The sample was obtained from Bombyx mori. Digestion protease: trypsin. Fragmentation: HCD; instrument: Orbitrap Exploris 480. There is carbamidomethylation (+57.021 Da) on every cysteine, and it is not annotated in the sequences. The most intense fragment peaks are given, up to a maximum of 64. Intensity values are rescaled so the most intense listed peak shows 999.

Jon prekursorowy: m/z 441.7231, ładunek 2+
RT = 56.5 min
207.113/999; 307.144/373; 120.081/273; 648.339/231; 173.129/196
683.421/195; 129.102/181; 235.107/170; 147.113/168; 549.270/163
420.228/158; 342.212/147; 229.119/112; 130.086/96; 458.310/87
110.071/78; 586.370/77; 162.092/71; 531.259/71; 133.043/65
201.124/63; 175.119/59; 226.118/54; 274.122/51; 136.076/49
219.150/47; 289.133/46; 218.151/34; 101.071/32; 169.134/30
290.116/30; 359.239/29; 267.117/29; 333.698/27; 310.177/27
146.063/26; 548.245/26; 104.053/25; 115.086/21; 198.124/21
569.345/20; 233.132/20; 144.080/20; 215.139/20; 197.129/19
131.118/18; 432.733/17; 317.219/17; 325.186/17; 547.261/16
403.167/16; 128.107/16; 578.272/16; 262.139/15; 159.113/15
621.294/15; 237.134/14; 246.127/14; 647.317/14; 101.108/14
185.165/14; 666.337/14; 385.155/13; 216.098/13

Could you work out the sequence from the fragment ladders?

A precursor at m/z 441.7231 with charge 2+ means a neutral mass of 881.432 Da.

Starting from water plus a proton (19.018), the y series reads from the C-terminus:
y1 147.113: +128.095 = K
y2 307.144: +160.031 = C(+57.02)
y3 420.228: +113.084 = L/I
y4 549.270: +129.042 = E
y5 648.339: +99.069 = V
Final y -> MH+: 234.10 = a gap that could be A + Y, or F + S, or H + P

That gives {234.10}VELCK; these steps do not settle the rest. Mass does not tell L from I, so L stands for either.

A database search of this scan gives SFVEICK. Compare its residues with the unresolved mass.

- SF: calculated 234.100, observed 234.10
Whole peptide: calculated 881.432 Da, measured 881.432.

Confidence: 0.99
Marked peaks: 207.113 [a2], 307.144 [y2], 120.081 [F immonium], 648.339 [y5], 129.102 [y1-H2O], 235.107 [b2], 147.113 [y1], 549.270 [y4], 420.228 [y3], 229.119 [internal VE], 130.086 [y1-NH3], 531.259 [y4-H2O], 133.043 [C(cam) immonium], 201.124 [internal VE-CO], 274.122 [internal IC], 289.133 [y2-H2O], 290.116 [y2-NH3], 403.167 [internal EIC], 246.127 [internal IC-CO], 101.108 [K immonium], 385.155 [internal EIC-H2O]